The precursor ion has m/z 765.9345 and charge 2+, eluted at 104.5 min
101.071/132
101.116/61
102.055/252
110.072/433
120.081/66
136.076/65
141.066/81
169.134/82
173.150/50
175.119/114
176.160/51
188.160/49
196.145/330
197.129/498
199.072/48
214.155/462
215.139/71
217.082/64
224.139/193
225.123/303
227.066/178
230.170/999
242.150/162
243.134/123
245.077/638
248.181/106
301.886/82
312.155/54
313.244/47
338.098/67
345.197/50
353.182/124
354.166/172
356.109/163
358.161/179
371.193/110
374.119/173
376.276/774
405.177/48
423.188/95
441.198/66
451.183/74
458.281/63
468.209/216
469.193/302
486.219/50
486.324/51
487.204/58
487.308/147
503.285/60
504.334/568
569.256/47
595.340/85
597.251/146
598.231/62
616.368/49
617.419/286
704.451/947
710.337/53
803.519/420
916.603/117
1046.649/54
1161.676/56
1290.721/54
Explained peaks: 376.276 is y1 +K[+229.1629], 504.334 is y2 +Q, 617.419 is y3 +L, 704.451 is y4 +S, 803.519 is y5 +V, 916.603 is y6 +L, 242.150 is b2 +QL, 371.193 is b3 +E, 486.219 is b4 +D, 486.324 is y2-18, 487.308 is y2-17, 224.139 is b2-18, 225.123 is b2-17, 353.182 is b3-18, 354.166 is b3-17, 468.209 is b4-18, 469.193 is b4-17, 597.251 is b5-18, 598.231 is b5-17, 710.337 is b6-18, 101.071 is a1, 214.155 is a2, 215.139 is LE-28 internal, 217.082 is ED-28 internal, 227.066 is ED-18 internal, 243.134 is LE internal, 245.077 is ED internal, 356.109 is EDE-18 internal, 358.161 is LED internal, 374.119 is EDE internal, 487.204 is LEDE internal, 102.055 is imm E, 230.170 is tag ion
Candidate peptides:
1. QLEDELVSLQK[+229.1629]: 99%
Mass error: +2.7 ppm
Protein: Tropomyosin alpha-1 chain (Tpm1, P58771)
Protein positions: 38-48
Order taken from the database: Q1-L2

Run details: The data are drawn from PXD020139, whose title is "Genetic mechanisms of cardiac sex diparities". In terms of species, the sample is from Mus musculus. Recorded for this sample: material: heart; mixed conditions: sexes and strains or genotypes in one TMT set; fraction: 3. The digestion used trypsin. The mass spectrometer used was Q Exactive HF, with HCD as the fragmentation method.